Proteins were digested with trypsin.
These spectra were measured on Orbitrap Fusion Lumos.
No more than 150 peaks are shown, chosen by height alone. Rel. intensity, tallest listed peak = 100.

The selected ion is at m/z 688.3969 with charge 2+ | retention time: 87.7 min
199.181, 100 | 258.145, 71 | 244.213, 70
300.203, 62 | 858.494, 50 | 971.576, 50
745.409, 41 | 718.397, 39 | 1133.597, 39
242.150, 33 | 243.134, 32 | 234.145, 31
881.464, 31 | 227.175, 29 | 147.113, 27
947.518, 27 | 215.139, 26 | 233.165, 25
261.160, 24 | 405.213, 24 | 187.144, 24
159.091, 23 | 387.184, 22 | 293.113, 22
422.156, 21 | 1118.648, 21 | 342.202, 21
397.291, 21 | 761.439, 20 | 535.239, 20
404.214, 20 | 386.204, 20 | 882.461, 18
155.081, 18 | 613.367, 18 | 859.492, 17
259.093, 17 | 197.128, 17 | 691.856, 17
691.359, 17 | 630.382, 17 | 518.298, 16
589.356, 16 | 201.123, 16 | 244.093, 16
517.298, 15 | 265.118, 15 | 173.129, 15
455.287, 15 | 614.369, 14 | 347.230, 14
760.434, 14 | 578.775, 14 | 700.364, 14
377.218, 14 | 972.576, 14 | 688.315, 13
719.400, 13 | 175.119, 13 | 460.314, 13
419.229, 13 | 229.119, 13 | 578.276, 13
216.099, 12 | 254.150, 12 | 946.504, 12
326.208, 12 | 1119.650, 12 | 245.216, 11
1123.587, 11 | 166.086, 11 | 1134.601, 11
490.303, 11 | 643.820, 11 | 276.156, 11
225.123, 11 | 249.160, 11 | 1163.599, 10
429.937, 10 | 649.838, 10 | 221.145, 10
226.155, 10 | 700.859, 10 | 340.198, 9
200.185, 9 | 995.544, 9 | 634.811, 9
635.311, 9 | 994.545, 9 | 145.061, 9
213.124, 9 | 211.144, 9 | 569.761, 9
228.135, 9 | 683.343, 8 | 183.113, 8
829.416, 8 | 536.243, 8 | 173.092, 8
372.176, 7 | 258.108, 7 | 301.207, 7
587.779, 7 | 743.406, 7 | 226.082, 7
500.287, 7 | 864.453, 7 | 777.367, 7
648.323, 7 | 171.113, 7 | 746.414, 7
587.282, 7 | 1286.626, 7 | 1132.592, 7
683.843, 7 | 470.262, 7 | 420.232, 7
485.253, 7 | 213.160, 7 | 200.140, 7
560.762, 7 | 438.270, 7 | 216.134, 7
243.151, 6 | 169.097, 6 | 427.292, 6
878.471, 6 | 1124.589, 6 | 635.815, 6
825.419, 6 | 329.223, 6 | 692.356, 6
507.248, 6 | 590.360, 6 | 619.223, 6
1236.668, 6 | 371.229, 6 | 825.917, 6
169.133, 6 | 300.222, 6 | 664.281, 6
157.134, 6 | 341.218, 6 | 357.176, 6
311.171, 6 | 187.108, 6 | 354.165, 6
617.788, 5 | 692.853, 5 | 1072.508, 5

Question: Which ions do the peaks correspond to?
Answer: b2 145.061 | y1 147.113 | b3 258.145 | y2 276.156 | int(LID) 342.202 | a4 377.218 | y3-H2O 386.204 | y3-NH3 387.184 | y3 404.214 | b4 405.213 | int(LIDL) 455.287 | int(DLIQ) 470.262 | a5 490.303 | b5-H2O 500.287 | y4 517.298 | b5 518.298 | b6-H2O 613.367 | b6-H2O+i 614.369 | y5 630.382 | y6 745.409 | y6+i 746.414 | y7 858.494 | y7+i 859.492 | y8 971.576 | y8+i 972.576 | y9 1118.648 | y9+i 1119.650

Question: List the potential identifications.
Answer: SGLFLIDLIQEK, probability 99%

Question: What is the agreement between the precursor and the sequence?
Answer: Referenced to the computed m/z of 688.3952, the error is +2.5 ppm.

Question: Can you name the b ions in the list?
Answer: b2, b3, b4 and b5.

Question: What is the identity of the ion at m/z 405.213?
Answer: m/z 405.213 represents b4, namely the first 4 residues (SGLF), charge 1+.